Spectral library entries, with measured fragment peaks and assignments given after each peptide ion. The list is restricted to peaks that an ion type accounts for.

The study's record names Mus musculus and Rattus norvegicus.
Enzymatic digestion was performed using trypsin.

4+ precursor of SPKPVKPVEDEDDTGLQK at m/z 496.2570
<p m="101.071" h="167"/> = Q immonium
<p m="102.055" h="161"/> = E immonium
<p m="129.102" h="1000"/> = y1-H2O+
<p m="130.086" h="127"/> = y1-NH3+
<p m="143.118" h="128"/> = GL-CO internal
<p m="147.113" h="200"/> = y1+
<p m="157.097" h="245"/> = b3++
<p m="169.133" h="330"/> = PV-CO internal
<p m="171.113" h="89"/> = GL internal
<p m="185.092" h="224"/> = b2+
<p m="197.129" h="176"/> = PV internal
<p m="217.083" h="53"/> = DT internal
<p m="226.155" h="197"/> = PK internal
<p m="242.151" h="63"/> = LQ internal
<p m="245.078" h="79"/> = ED internal
<p m="257.161" h="205"/> = y2-H2O+
<p m="258.144" h="406"/> = y2-NH3+
<p m="275.172" h="156"/> = y2+
<p m="295.177" h="84"/> = b3-H2O+
<p m="299.171" h="61"/> = GLQ internal
<p m="313.188" h="179"/> = b3+
<p m="325.224" h="164"/> = KPV internal
<p m="326.172" h="62"/> = PVE internal
<p m="388.255" h="142"/> = y3+
<p m="417.267" h="66"/> = b8++
<p m="441.198" h="113"/> = PVED internal
<p m="445.277" h="698"/> = y4+
<p m="509.312" h="190"/> = b5+
<p m="530.294" h="68"/> = b10-H2O++
<p m="539.304" h="263"/> = b10++
<p m="546.327" h="231"/> = y5+
<p m="603.823" h="95"/> = b11++
<p m="637.399" h="97"/> = b6+
<p m="643.340" h="66"/> = y6-H2O+
<p m="652.328" h="57"/> = b12-H2O++
<p m="661.344" h="175"/> = p+++
<p m="685.272" h="74"/> = PVEDED internal
<p m="718.857" h="141"/> = b13++
Confidence: confident, 99%

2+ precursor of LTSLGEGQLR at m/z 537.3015
<p m="173.129" h="310"/> = SL-CO internal
<p m="175.119" h="193"/> = y1+
<p m="187.145" h="363"/> = a2+
<p m="197.129" h="228"/> = b2-H2O+
<p m="201.124" h="118"/> = SL internal
<p m="215.139" h="263"/> = b2+
<p m="271.180" h="57"/> = y2-NH3+
<p m="284.162" h="295"/> = b3-H2O+
<p m="473.285" h="371"/> = y4+
<p m="602.324" h="191"/> = y5+
<p m="642.322" h="102"/> = y6-NH3+
<p m="659.347" h="998"/> = y6+
<p m="772.430" h="316"/> = y7+
<p m="859.461" h="1000"/> = y8+
<p m="960.517" h="183"/> = y9+
Confidence: confident, 99%